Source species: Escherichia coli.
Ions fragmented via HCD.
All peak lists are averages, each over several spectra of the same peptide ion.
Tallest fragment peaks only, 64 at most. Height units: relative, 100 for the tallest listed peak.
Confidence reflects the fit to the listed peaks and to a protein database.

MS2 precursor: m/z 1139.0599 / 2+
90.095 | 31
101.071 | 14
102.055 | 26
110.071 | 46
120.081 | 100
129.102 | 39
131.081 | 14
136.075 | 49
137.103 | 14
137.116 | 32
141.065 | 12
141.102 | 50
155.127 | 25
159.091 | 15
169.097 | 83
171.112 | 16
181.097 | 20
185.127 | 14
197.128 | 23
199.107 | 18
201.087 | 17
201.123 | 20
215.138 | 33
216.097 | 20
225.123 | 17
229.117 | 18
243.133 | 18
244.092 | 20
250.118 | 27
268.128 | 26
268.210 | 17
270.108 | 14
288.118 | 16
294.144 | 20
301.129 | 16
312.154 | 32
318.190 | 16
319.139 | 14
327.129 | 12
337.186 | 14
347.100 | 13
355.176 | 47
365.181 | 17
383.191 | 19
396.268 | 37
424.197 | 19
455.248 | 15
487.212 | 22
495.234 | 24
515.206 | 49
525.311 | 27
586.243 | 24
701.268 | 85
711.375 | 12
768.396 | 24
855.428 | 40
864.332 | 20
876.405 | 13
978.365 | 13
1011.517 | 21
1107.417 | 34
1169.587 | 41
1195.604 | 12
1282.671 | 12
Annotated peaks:
155.127  y(1)
268.210  y(2)
396.268  y(4)
525.311  y(5)
711.375  y(7)
768.396  y(8)
855.428  y(9)
1011.517  y(11)
1169.587  y(13)
1282.671  y(14)
243.133  b(2)
137.116  y(1)-H2O
225.123  b(2)-H2O
312.154  b(3)-H2O
383.191  b(4)-H2O
102.055  a(1)
215.138  a(2)
216.097  int(GTG)
244.092  int(GGE)
270.108  int(SAE-H2O)
288.118  int(SAE)
319.139  int(GFN)
120.081  imm. F
Best hit: ELSAEGFNFIGTGVSGGEEGALK[+8.0142]
ID confidence: 0.99
Modified residues: a heavy SILAC label on K23
Chemical formula: C93[13C]6H153N23[15N]2O36
Calculated monoisotopic mass: 2276.1052 Da
Bonds covered: 11 of 22
Protein: 6-phosphogluconate dehydrogenase, decarboxylating (gnd, P00350)
Position in protein: 114-136
Organism: Escherichia coli
Order not fixed by the main ion series: E1-L2, S3-F9, G11-T12, G13-V14, G17-E18, G20-A21